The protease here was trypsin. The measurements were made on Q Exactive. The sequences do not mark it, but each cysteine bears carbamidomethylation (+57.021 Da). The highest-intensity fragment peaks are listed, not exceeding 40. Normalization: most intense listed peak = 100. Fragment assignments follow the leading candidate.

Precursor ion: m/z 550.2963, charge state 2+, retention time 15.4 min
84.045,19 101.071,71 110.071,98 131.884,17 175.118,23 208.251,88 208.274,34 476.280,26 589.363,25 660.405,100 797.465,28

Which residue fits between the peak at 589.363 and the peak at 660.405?
The spacing comes out at 71.042. That corresponds to alanine (A), residue mass 71.037.

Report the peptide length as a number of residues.
A total of 10 residues.

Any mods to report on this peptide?
None.

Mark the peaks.
175.118 y1, 476.280 y4, 589.363 y5, 660.405 y6, 797.465 y7, 84.045 Q-NH3 immonium, 101.071 Q immonium, 110.071 H immonium

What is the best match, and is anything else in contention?
- SSQHALTVTR | confident, 99%

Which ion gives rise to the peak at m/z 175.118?
It is y1 at m/z 175.118: the last residue (R), charge 1+.

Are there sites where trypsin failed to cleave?
Zero missed sites.